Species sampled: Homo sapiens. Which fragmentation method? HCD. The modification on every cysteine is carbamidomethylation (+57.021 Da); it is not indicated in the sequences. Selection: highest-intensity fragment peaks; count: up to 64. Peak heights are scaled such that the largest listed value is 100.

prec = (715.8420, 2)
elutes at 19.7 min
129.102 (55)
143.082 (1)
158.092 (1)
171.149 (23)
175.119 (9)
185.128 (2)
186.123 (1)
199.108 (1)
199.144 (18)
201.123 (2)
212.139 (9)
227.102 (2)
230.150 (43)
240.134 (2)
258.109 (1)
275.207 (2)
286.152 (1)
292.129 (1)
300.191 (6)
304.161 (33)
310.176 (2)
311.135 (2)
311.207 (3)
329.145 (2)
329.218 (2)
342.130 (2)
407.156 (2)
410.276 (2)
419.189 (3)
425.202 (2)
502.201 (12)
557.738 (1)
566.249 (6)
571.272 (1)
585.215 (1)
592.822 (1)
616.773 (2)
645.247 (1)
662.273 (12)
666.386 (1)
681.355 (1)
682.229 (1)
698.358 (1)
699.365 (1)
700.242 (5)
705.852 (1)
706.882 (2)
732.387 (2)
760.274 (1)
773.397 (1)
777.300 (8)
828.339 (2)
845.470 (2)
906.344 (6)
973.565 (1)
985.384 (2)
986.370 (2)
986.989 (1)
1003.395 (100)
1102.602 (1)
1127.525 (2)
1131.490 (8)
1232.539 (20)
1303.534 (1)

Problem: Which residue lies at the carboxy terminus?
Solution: Arginine (R).

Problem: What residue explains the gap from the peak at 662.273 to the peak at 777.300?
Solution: The gap comes to 115.027. The residue that fits is aspartate (D), residue mass 115.027.

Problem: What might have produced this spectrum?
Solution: VVTKPEDNEDER
Match probability: 99%

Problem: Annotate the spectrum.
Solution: y1-NH3 = 158.092, a2 = 171.149, y1 = 175.119, internal PE-CO = 199.108, b2 = 199.144, internal VT = 201.123, internal TK-H2O = 212.139, internal PE = 227.102, internal TK = 230.150, y2-H2O = 286.152, b3 = 300.191, y2 = 304.161, internal VTK-H2O = 311.207, internal VTK = 329.218, internal PED = 342.130, b4-H2O = 410.276, y3 = 419.189, y8 2+ = 502.201, y9-NH3 2+ = 557.738, y9 2+ = 566.249, internal PEDNE = 585.215, y10 2+ = 616.773, y5-NH3 = 645.247, y5 = 662.273, internal PEDNED = 700.242, y6-NH3 = 760.274, y6 = 777.300, y7 = 906.344, y8-H2O = 985.384, y8-NH3 = 986.370, y8 = 1003.395, b10 = 1127.525, y9 = 1131.490, y10 = 1232.539

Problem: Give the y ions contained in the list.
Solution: y1, y2, y3, y5, y6, y7, y8, y9 and y10.

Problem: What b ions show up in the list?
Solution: b2, b3 and b10.